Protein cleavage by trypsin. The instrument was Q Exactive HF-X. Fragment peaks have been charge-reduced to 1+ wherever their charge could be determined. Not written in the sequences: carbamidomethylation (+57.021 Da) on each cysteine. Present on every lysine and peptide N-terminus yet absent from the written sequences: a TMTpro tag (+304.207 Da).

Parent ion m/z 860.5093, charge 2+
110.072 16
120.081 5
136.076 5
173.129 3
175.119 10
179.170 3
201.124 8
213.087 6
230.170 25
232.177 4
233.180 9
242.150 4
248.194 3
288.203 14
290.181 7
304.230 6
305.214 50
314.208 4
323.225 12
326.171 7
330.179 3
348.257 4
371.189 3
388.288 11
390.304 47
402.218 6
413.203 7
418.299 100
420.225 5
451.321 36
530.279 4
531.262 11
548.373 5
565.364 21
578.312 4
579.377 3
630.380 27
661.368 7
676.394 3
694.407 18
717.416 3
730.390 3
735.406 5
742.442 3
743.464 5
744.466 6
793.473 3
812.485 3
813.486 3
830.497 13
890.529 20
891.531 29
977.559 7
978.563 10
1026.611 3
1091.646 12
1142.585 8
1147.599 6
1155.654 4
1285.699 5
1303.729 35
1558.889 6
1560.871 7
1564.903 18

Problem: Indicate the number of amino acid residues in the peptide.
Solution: Its length is 10 residues.

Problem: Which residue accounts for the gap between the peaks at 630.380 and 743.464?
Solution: Between the peaks lies a gap of 113.084, matching leucine or isoleucine (L/I), for which the residue mass is 113.084.

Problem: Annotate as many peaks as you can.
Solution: y1 451.321, y2 565.364, y3 694.407, y4 793.473, y5 890.529, y6 977.559, b1 418.299, b3 630.380, b4 743.464, b5 830.497, b7 1026.611, b8 1155.654, y3-H2O 676.394, y9-NH3 1285.699, b5-H2O 812.485, a1 390.304, LS-CO internal 173.129, LS internal 201.124, PD internal 213.087, PDL internal 326.171, PDLS internal 413.203, tag ion 305.214

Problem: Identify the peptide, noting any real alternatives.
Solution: LPDLSPVENK, probability 99%

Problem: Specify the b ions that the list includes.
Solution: b1, b3, b4, b5, b7 and b8.

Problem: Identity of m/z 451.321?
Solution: m/z 451.321 is due to y1, that is, the last residue (K), charge 1+.